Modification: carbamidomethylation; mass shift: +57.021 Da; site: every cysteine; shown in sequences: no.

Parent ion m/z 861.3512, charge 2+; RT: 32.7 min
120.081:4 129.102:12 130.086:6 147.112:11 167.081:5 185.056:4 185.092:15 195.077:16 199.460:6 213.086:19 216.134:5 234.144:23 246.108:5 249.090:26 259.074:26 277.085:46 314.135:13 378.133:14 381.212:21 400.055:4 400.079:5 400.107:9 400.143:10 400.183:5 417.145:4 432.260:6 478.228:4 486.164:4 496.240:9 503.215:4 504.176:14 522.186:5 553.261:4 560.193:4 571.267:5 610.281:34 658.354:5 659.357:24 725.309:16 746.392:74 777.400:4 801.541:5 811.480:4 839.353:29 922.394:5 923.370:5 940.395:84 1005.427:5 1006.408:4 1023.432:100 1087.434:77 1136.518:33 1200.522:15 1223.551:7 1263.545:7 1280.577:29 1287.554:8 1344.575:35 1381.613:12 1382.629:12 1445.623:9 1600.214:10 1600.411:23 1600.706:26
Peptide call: M[Oxidation]ETGSIM[Oxidation]TNDNDFSK, 99%
Modifications: oxidation on M1 and oxidation on M7; Formula: C68H108N18O30S2; Matched intensity: 71%; Backbone bonds with an ion: 13 of 14; Measured neutral mass: 1720.688 Da
Assignments: 120.081 = immonium F, 129.102 = y1-H2O, 130.086 = y1-NH3, 147.112 = y1, 213.086 = b2-CH4SO, 216.134 = y2-H2O, 234.144 = y2, 246.108 = internal TGS, 249.090 = a2, 259.074 = b2-H2O, 277.085 = b2, 314.135 = b3-CH4SO, 378.133 = b3, 381.212 = y3, 417.145 = b4-H2O, 478.228 = y4-H2O, 496.240 = y4, 504.176 = b5-H2O, 522.186 = b5, 610.281 = y5, 725.309 = y6, 839.353 = y7, 922.394 = y8-H2O, 923.370 = y8-NH3, 940.395 = y8, 1023.432 = y9-CH4SO, 1087.434 = y9, 1136.518 = y10-CH4SO, 1200.522 = y10, 1223.551 = y11-CH4SO, 1280.577 = y12-CH4SO, 1287.554 = y11, 1344.575 = y12, 1381.613 = y13-CH4SO, 1445.623 = y13

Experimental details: Species: Schistosoma mansoni. Conditions of this sample: material: esophageal fragment of adult worm; time: adult, 45 days after mouse infection. The proteins were cleaved with trypsin. Acquisition was done on Q Exactive HF.